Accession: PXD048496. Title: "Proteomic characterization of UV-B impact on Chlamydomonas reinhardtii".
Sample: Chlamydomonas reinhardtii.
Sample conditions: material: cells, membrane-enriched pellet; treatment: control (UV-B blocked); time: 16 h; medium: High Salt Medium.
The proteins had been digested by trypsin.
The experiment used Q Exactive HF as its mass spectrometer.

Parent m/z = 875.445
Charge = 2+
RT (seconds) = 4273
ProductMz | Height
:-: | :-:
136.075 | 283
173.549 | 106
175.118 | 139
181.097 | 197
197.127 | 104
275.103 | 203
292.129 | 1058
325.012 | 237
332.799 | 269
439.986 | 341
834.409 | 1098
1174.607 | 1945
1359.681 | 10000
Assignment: YQVPSDILVSGWETR [90%]
Calculated monoisotopic mass: 1748.8733 Da
Matched intensity: 81%
Cleavages seen: 4 of 14
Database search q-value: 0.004
Precursor neutral mass: 1748.875 Da
Annotation: {"Imm-Y": 136.075, "y1": 175.118, "internal-VP": 197.127, "b2-NH3": 275.103, "b2": 292.129, "y7": 834.409, "y12": 1359.681}